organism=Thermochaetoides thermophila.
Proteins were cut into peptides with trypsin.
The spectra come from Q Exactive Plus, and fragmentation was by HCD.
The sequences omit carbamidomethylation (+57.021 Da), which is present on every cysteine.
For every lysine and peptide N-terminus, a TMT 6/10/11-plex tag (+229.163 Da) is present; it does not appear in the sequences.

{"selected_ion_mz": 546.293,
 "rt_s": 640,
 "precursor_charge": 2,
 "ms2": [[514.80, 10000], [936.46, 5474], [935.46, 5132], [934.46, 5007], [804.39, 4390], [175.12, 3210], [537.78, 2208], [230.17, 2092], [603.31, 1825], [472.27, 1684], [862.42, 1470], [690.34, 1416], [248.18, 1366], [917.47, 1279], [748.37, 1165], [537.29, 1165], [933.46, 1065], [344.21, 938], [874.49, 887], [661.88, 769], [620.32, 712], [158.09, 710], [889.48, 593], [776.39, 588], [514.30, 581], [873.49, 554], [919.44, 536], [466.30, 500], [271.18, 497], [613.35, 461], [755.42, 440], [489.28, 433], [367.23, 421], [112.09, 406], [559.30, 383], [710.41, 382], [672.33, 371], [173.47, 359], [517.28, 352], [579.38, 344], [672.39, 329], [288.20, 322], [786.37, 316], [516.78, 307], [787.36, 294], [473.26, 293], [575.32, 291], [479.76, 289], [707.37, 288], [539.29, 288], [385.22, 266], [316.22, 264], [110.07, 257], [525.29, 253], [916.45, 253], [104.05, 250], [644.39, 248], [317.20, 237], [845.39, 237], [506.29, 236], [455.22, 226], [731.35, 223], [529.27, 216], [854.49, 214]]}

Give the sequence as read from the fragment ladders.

The 2+ precursor at m/z 546.293 corresponds to a neutral mass of 1090.571 Da.

The y series is read from the C-terminus and starts from water plus a proton (19.018):
y1 175.12: +156.10 = R
y2 288.20: +113.08 = L/I
y4 489.28: +201.08 = a gap consistent with N + S
y5 620.32: +131.04 = M
y6 748.37: +128.05 = Q
Last y ion to MH+: 343.21 = N with the terminal +229.16

b series, read from the N-terminus, starting from a proton (1.007):
b1 344.21: +343.20 = N with the terminal +229.16
b2 472.27: +128.06 = Q
b3 603.31: +131.04 = M
b4 690.34: +87.03 = S
b5 804.39: +114.05 = N
b6 917.47: +113.08 = L/I
From the end of the b ladder to the whole peptide (MH+, less water): 156.10 = R

Matched to NQMSNLR, 1090.576 Da calc. The steps do not tell L from I, so the letters chosen there are not shown by the ladders.

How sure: very high, 99%
Fragment matches: 104.05 immonium M | 112.09 immonium R-NH3 | 158.09 y1-NH3+ | 175.12 y1+ | 230.17 whole tag | 271.18 y2-NH3+ | 288.20 y2+ | 316.22 a1+ | 344.21 b1+ | 385.22 y3-NH3+ | 472.27 b2+ | 489.28 y4+ | 537.29 prec-H2O++ | 537.78 prec-NH3++ | 575.32 a3+ | 603.31 b3+ | 620.32 y5+ | 672.33 b4-H2O+ | 690.34 b4+ | 731.35 y6-NH3+ | 748.37 y6+ | 776.39 a5+ | 786.37 b5-H2O+ | 787.36 b5-NH3+ | 804.39 b5+ | 889.48 a6+ | 917.47 b6+